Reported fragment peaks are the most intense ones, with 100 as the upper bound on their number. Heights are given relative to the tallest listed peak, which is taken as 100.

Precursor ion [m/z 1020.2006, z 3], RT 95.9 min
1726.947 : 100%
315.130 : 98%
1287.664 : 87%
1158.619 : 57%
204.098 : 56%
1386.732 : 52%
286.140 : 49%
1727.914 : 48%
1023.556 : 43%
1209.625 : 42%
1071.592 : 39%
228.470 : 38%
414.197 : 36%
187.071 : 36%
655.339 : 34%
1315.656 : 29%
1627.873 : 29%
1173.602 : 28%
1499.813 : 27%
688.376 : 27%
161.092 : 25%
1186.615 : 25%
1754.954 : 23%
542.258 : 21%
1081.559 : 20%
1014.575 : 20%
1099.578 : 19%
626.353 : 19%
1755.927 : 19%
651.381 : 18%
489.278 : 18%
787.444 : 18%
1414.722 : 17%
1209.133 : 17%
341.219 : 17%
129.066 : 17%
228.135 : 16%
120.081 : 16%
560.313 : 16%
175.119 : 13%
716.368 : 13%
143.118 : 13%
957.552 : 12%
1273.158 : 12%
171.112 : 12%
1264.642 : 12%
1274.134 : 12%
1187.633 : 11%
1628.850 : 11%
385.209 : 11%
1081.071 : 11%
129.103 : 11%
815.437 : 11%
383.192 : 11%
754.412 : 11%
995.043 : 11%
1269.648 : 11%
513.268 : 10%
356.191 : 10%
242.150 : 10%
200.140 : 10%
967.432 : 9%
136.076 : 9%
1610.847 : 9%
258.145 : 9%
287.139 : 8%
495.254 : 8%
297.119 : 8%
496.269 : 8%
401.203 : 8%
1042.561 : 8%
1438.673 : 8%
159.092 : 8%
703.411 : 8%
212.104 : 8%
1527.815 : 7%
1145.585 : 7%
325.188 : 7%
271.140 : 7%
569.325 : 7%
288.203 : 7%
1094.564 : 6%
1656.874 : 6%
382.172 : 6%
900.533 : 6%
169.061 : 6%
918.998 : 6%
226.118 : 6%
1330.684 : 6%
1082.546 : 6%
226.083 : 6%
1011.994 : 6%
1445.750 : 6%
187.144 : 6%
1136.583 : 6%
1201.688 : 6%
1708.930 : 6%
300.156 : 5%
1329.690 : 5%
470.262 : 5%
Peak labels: {"136.076": "Y immonium", "143.118": "a2", "171.112": "b2", "175.119": "y1", "300.156": "b3", "383.192": "b4-18", "401.203": "b4", "651.381": "y5", "703.411": "y12^2", "995.043": "y18^2", "1023.556": "y19^2", "1081.071": "y20^2", "1136.583": "y21-17^2", "1173.602": "y22^2", "1209.133": "y23^2", "1209.625": "y23^2 iso1", "1264.642": "y24-17^2", "1273.158": "y24^2", "1329.690": "y25^2"}
Ranking:
1. AVETLQAGQDGPGSQVDTLLRGVDSLLYR (strong)
Modified residues: none; Elemental formula: C131H216N38O46; Matched intensity: 15%; Cleavages seen: 12 of 28; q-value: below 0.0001; Protein match: FLYWCH-type zinc finger-containing protein 1 (FLYWCH1, Q4VC44); Protein positions: 347-375; Species: Homo sapiens; Precursor neutral mass: 3057.580 Da; Order taken from the database: A1-V2, G8-Q9, P12-D17, T18-D24, S25-Y28

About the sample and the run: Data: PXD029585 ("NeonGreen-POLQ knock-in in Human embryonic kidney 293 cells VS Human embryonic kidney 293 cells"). Source organism: Homo sapiens. Sample details: strain: HEK-293T; material: nuclear extract; extract: mNeonGreen-Trap immunoprecipitation. Proteolysis: trypsin. Which instrument and fragmentation? Orbitrap Exploris 480 and HCD.